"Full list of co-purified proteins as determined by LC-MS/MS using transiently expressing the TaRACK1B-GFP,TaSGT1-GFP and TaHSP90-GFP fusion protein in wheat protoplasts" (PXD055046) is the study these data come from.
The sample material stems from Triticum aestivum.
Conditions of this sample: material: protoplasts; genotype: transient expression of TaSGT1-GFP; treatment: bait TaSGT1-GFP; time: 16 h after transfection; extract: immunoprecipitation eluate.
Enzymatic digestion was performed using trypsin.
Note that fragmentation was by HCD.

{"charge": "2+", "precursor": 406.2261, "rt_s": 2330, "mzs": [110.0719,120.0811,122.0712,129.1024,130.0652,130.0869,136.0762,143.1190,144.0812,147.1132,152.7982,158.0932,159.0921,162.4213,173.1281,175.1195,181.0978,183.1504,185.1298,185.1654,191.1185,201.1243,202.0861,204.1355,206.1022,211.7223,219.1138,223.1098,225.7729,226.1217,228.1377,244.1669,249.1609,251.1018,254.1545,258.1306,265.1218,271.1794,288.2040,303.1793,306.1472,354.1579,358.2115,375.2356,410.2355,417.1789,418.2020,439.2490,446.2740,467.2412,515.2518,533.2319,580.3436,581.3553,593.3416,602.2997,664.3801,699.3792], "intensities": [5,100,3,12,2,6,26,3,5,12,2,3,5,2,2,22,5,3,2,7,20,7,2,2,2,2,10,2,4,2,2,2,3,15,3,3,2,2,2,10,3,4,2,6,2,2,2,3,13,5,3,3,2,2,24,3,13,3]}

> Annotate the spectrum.
175.12 y_1; 288.20 y_2; 375.24 y_3; 446.27 y_4; 593.34 y_5; 664.38 y_6; 219.11 b_2; 158.09 y_1-NH3; 271.18 y_2-NH3; 358.21 y_3-NH3; 191.12 a_2; 173.13 int. SL-CO; 201.12 int. SL; 306.15 int. FAS; 120.08 Imm-F

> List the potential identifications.
FAFASLR (0.99)

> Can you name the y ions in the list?
y1, y2, y3, y4, y5 and y6.